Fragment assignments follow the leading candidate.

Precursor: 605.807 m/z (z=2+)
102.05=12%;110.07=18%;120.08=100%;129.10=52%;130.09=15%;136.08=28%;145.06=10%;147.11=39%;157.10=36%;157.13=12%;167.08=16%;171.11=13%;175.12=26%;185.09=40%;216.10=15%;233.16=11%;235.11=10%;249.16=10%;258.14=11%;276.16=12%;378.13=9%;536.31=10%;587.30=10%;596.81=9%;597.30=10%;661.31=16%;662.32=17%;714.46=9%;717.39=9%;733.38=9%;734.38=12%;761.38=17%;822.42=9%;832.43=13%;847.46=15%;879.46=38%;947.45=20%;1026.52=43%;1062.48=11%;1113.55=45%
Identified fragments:
* 120.08 = immonium F
* 129.10 = y1-H2O
* 1113.55 = y10
* 1026.52 = y9
* 185.09 = b2
* 147.11 = y1
* 879.46 = y8
* 157.10 = a2
* 167.08 = b2-H2O
* 130.09 = y1-NH3
* 216.10 = internal TN
* 276.16 = y2
* 102.05 = immonium E
* 258.14 = y2-H2O
* 235.11 = internal SF
* 597.30 = precursor-NH3^2
* 536.31 = y4
* 596.81 = precursor-H2O^2
Likeliest peptide: PSFGTNAFIEK [confident, 99%]
Observed mass: 1209.599 Da

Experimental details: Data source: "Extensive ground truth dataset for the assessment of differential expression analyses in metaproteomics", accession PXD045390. Peptides were generated by digestion with trypsin. Acquisition: HCD on Orbitrap Exploris 480.